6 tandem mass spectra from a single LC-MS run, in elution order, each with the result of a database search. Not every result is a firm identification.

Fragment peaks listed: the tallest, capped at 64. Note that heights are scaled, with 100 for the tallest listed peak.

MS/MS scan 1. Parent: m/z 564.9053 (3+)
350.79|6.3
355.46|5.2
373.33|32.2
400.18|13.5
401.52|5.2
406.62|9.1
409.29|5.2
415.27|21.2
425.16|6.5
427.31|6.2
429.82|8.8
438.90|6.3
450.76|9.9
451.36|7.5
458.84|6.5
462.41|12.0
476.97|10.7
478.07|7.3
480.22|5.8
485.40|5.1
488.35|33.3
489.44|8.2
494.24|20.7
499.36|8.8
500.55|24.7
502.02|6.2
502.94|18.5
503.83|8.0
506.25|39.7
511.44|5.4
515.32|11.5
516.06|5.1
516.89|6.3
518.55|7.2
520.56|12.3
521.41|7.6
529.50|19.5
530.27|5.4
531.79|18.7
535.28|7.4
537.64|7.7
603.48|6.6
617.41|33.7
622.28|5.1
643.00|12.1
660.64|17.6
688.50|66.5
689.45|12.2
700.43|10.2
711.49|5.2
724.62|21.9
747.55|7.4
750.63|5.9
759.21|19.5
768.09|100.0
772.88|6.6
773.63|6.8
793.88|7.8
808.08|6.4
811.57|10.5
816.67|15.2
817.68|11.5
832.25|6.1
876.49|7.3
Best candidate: ASSEKDEEEAEDPEK
Conf.: 0.99
Close rivals: nothing close
Peak labels:
350.79|6.3 none
355.46|5.2 none
373.33|32.2 y3
400.18|13.5 none
401.52|5.2 none
406.62|9.1 none
409.29|5.2 y7(2+)
415.27|21.2 none
425.16|6.5 none
427.31|6.2 none
429.82|8.8 b8-H2O(2+)
438.90|6.3 b8(2+)
450.76|9.9 none
451.36|7.5 none
458.84|6.5 none
462.41|12.0 none
476.97|10.7 none
478.07|7.3 none
480.22|5.8 none
485.40|5.1 none
488.35|33.3 y4
489.44|8.2 y4 13C
494.24|20.7 none
499.36|8.8 none
500.55|24.7 none
502.02|6.2 none
502.94|18.5 none
503.83|8.0 none
506.25|39.7 none
511.44|5.4 none
515.32|11.5 none
516.06|5.1 none
516.89|6.3 none
518.55|7.2 none
520.56|12.3 none
521.41|7.6 none
529.50|19.5 none
530.27|5.4 none
531.79|18.7 none
535.28|7.4 none
537.64|7.7 none
603.48|6.6 b11(2+)
617.41|33.7 y5
622.28|5.1 none
643.00|12.1 none
660.64|17.6 none
688.50|66.5 y6
689.45|12.2 y6 13C
700.43|10.2 b13-H2O(2+)
711.49|5.2 none
724.62|21.9 y12(2+)
747.55|7.4 b7
750.63|5.9 none
759.21|19.5 none
768.09|100.0 y13(2+)
772.88|6.6 none
773.63|6.8 none
793.88|7.8 none
808.08|6.4 none
811.57|10.5 y14(2+)
816.67|15.2 none
817.68|11.5 none
832.25|6.1 none
876.49|7.3 b8

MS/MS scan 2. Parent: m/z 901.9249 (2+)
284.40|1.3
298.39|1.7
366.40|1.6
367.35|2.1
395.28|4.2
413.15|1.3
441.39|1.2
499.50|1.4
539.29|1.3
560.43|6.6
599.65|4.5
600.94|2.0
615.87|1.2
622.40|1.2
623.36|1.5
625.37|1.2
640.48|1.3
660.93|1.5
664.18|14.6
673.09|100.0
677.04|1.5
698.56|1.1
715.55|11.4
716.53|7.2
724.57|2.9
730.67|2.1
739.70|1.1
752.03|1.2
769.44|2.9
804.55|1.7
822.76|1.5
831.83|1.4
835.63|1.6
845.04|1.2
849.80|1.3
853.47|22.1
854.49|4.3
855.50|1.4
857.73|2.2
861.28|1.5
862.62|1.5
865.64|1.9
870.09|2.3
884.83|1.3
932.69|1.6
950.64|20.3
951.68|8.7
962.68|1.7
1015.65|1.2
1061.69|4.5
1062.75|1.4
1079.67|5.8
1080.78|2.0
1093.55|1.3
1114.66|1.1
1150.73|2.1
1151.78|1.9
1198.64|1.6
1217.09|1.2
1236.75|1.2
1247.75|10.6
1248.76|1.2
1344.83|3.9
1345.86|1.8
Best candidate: DLDDPPAEPNVQEVHK
Conf.: 0.99
Close rivals: nothing close
Peak labels:
284.40|1.3 none
298.39|1.7 none
366.40|1.6 none
367.35|2.1 none
395.28|4.2 none
413.15|1.3 none
441.39|1.2 none
499.50|1.4 none
539.29|1.3 none
560.43|6.6 none
599.65|4.5 none
600.94|2.0 none
615.87|1.2 none
622.40|1.2 none
623.36|1.5 none
625.37|1.2 none
640.48|1.3 none
660.93|1.5 none
664.18|14.6 y12-H2O(2+)
673.09|100.0 y12(2+)
677.04|1.5 none
698.56|1.1 none
715.55|11.4 none
716.53|7.2 none
724.57|2.9 b7
730.67|2.1 y13(2+)
739.70|1.1 none
752.03|1.2 none
769.44|2.9 none
804.55|1.7 none
822.76|1.5 none
831.83|1.4 none
835.63|1.6 none
845.04|1.2 none
849.80|1.3 none
853.47|22.1 b8
854.49|4.3 b8 13C
855.50|1.4 none
857.73|2.2 none
861.28|1.5 none
862.62|1.5 none
865.64|1.9 none
870.09|2.3 none
884.83|1.3 none
932.69|1.6 none
950.64|20.3 y8
951.68|8.7 y8 13C
962.68|1.7 none
1015.65|1.2 none
1061.69|4.5 y9-H2O
1062.75|1.4 y9-H2O 13C
1079.67|5.8 y9
1080.78|2.0 y9 13C
1093.55|1.3 none
1114.66|1.1 none
1150.73|2.1 y10
1151.78|1.9 none
1198.64|1.6 none
1217.09|1.2 none
1236.75|1.2 none
1247.75|10.6 y11
1248.76|1.2 y11 13C
1344.83|3.9 y12
1345.86|1.8 y12 13C

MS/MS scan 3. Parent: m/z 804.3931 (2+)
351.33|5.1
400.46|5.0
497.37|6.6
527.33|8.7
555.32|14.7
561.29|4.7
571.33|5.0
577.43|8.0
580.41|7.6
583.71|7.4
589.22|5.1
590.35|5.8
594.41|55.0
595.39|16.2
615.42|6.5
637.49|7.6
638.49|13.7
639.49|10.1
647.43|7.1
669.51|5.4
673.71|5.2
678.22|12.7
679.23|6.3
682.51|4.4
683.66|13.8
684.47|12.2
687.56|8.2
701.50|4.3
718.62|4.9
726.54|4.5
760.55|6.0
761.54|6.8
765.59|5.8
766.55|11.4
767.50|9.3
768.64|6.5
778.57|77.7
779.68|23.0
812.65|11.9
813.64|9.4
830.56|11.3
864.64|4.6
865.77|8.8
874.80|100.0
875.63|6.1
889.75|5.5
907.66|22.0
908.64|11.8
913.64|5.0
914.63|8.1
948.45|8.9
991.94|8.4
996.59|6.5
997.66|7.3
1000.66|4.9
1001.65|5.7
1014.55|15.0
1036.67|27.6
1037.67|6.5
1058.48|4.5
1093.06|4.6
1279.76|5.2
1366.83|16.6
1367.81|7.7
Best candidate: QISGWEEPSPPPQR
Conf.: 0.99
Close rivals: nothing close
Peak labels:
351.33|5.1 none
400.46|5.0 y3
497.37|6.6 y4
527.33|8.7 none
555.32|14.7 b5-NH3
561.29|4.7 none
571.33|5.0 none
577.43|8.0 y5-NH3
580.41|7.6 none
583.71|7.4 none
589.22|5.1 none
590.35|5.8 none
594.41|55.0 y5
595.39|16.2 y5 13C
615.42|6.5 none
637.49|7.6 none
638.49|13.7 none
639.49|10.1 none
647.43|7.1 none
669.51|5.4 none
673.71|5.2 none
678.22|12.7 none
679.23|6.3 none
682.51|4.4 none
683.66|13.8 none
684.47|12.2 none
687.56|8.2 none
701.50|4.3 b6
718.62|4.9 none
726.54|4.5 none
760.55|6.0 y7-H2O
761.54|6.8 y7-NH3
765.59|5.8 none
766.55|11.4 none
767.50|9.3 none
768.64|6.5 none
778.57|77.7 y7
779.68|23.0 y7 13C
812.65|11.9 none
813.64|9.4 none
830.56|11.3 b7
864.64|4.6 none
865.77|8.8 none
874.80|100.0 none
875.63|6.1 none
889.75|5.5 none
907.66|22.0 y8
908.64|11.8 y8 13C
913.64|5.0 none
914.63|8.1 none
948.45|8.9 none
991.94|8.4 none
996.59|6.5 b9-H2O
997.66|7.3 b9-NH3
1000.66|4.9 none
1001.65|5.7 none
1014.55|15.0 b9
1036.67|27.6 y9
1037.67|6.5 y9 13C
1058.48|4.5 none
1093.06|4.6 none
1279.76|5.2 y11
1366.83|16.6 y12
1367.81|7.7 y12 13C

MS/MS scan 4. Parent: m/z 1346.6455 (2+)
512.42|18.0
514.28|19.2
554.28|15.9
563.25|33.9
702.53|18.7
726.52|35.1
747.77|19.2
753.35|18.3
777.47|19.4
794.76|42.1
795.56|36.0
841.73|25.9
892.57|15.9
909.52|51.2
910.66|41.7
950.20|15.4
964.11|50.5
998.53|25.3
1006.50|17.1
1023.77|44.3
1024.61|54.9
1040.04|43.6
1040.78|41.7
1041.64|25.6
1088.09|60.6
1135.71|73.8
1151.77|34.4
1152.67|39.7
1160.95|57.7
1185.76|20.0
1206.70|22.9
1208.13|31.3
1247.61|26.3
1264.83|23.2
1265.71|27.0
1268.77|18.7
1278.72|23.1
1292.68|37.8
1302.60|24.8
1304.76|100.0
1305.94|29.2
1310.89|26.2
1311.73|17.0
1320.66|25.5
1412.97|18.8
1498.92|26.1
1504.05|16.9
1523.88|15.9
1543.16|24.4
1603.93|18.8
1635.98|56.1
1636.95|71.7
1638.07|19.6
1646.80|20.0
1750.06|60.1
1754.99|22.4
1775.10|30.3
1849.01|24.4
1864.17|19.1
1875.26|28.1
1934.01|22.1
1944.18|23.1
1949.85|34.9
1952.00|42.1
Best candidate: QNLTANTSNINSLGLQNDSTWSTGR
Conf.: 0.90
Close rivals: nothing close
Peak labels:
512.42|18.0 none
514.28|19.2 none
554.28|15.9 none
563.25|33.9 none
702.53|18.7 none
726.52|35.1 b7-NH3
747.77|19.2 none
753.35|18.3 none
777.47|19.4 y7-NH3
794.76|42.1 y7
795.56|36.0 none
841.73|25.9 none
892.57|15.9 y8-NH3
909.52|51.2 y8
910.66|41.7 none
950.20|15.4 none
964.11|50.5 none
998.53|25.3 none
1006.50|17.1 y9-NH3
1023.77|44.3 y9
1024.61|54.9 none
1040.04|43.6 none
1040.78|41.7 b10-NH3
1041.64|25.6 b10-NH3 13C
1088.09|60.6 none
1135.71|73.8 none
1151.77|34.4 y10
1152.67|39.7 none
1160.95|57.7 none
1185.76|20.0 none
1206.70|22.9 none
1208.13|31.3 none
1247.61|26.3 none
1264.83|23.2 y11
1265.71|27.0 none
1268.77|18.7 none
1278.72|23.1 none
1292.68|37.8 none
1302.60|24.8 none
1304.76|100.0 none
1305.94|29.2 none
1310.89|26.2 none
1311.73|17.0 none
1320.66|25.5 none
1412.97|18.8 none
1498.92|26.1 none
1504.05|16.9 none
1523.88|15.9 b15-H2O
1543.16|24.4 none
1603.93|18.8 none
1635.98|56.1 y15
1636.95|71.7 none
1638.07|19.6 none
1646.80|20.0 none
1750.06|60.1 none
1754.99|22.4 none
1775.10|30.3 none
1849.01|24.4 none
1864.17|19.1 none
1875.26|28.1 none
1934.01|22.1 none
1944.18|23.1 none
1949.85|34.9 y18
1952.00|42.1 none

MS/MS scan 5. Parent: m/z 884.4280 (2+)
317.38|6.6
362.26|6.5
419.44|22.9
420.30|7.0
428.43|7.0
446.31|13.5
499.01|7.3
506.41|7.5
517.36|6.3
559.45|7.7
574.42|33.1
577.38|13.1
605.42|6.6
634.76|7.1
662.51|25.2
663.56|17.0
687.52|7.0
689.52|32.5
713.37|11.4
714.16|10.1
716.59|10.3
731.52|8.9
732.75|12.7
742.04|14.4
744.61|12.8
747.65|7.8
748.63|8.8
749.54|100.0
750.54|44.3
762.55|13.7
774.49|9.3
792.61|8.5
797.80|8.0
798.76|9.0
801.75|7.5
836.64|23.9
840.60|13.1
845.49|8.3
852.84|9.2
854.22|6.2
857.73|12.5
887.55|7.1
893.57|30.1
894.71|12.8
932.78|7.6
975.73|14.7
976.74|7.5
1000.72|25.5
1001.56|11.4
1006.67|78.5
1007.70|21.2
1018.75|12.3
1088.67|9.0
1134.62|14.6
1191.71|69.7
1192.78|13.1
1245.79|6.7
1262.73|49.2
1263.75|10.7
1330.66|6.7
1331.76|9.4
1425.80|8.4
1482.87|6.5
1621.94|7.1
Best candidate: GDIGYAGQLGFDGAEGLK
Conf.: 0.99
Close rivals: nothing close
Peak labels:
317.38|6.6 y3
362.26|6.5 none
419.44|22.9 none
420.30|7.0 none
428.43|7.0 y4-H2O
446.31|13.5 y4
499.01|7.3 none
506.41|7.5 b5
517.36|6.3 y5
559.45|7.7 b6-H2O
574.42|33.1 y6
577.38|13.1 b6
605.42|6.6 none
634.76|7.1 none
662.51|25.2 none
663.56|17.0 none
687.52|7.0 none
689.52|32.5 y7
713.37|11.4 y14(2+)
714.16|10.1 none
716.59|10.3 none
731.52|8.9 none
732.75|12.7 none
742.04|14.4 y15(2+)
744.61|12.8 none
747.65|7.8 none
748.63|8.8 none
749.54|100.0 none
750.54|44.3 none
762.55|13.7 b8
774.49|9.3 none
792.61|8.5 none
797.80|8.0 none
798.76|9.0 y16(2+)
801.75|7.5 none
836.64|23.9 y8
840.60|13.1 none
845.49|8.3 none
852.84|9.2 none
854.22|6.2 none
857.73|12.5 none
887.55|7.1 none
893.57|30.1 y9
894.71|12.8 y9 13C
932.78|7.6 none
975.73|14.7 none
976.74|7.5 none
1000.72|25.5 none
1001.56|11.4 none
1006.67|78.5 y10
1007.70|21.2 y10 13C
1018.75|12.3 none
1088.67|9.0 none
1134.62|14.6 y11
1191.71|69.7 y12
1192.78|13.1 y12 13C
1245.79|6.7 y13-NH3
1262.73|49.2 y13
1263.75|10.7 y13 13C
1330.66|6.7 none
1331.76|9.4 none
1425.80|8.4 y14
1482.87|6.5 y15
1621.94|7.1 b17

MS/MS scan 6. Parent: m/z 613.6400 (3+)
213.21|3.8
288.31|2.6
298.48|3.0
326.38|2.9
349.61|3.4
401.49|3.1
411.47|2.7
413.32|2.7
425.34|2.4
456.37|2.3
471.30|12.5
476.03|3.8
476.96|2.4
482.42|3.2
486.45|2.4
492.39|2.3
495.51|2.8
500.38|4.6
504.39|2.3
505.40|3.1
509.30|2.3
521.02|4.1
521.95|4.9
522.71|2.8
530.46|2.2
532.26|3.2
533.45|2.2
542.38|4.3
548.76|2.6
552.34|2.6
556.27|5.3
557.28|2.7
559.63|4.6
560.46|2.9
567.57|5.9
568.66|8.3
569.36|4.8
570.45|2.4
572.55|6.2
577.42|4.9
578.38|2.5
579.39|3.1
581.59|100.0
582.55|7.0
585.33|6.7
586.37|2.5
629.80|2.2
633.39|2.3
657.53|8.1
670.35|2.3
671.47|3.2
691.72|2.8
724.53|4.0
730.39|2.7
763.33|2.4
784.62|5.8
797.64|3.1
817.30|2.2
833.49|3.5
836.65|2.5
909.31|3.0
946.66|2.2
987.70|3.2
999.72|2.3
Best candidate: YDSSATELTTLTANVPR
Conf.: 0.60
Close rivals: nothing close
Peak labels:
213.21|3.8 none
288.31|2.6 none
298.48|3.0 none
326.38|2.9 none
349.61|3.4 none
401.49|3.1 none
411.47|2.7 none
413.32|2.7 none
425.34|2.4 none
456.37|2.3 none
471.30|12.5 none
476.03|3.8 none
476.96|2.4 none
482.42|3.2 none
486.45|2.4 none
492.39|2.3 none
495.51|2.8 none
500.38|4.6 none
504.39|2.3 none
505.40|3.1 none
509.30|2.3 none
521.02|4.1 none
521.95|4.9 none
522.71|2.8 none
530.46|2.2 none
532.26|3.2 none
533.45|2.2 none
542.38|4.3 none
548.76|2.6 none
552.34|2.6 none
556.27|5.3 y5
557.28|2.7 none
559.63|4.6 none
560.46|2.9 none
567.57|5.9 none
568.66|8.3 none
569.36|4.8 none
570.45|2.4 none
572.55|6.2 none
577.42|4.9 none
578.38|2.5 none
579.39|3.1 none
581.59|100.0 none
582.55|7.0 none
585.33|6.7 none
586.37|2.5 none
629.80|2.2 none
633.39|2.3 none
657.53|8.1 y6
670.35|2.3 none
671.47|3.2 none
691.72|2.8 none
724.53|4.0 none
730.39|2.7 none
763.33|2.4 none
784.62|5.8 none
797.64|3.1 none
817.30|2.2 none
833.49|3.5 none
836.65|2.5 none
909.31|3.0 none
946.66|2.2 none
987.70|3.2 none
999.72|2.3 none

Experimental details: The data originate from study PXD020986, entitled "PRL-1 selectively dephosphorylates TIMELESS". Biological source: Drosophila melanogaster. The sample: strain: S2; material: cells, immunoprecipitated gel band. The digesting enzyme was trypsin. The mass spectrometer used was LTQ Orbitrap Elite, with CID as the fragmentation method. MS2 resolution: low (0.5 m/z tolerance).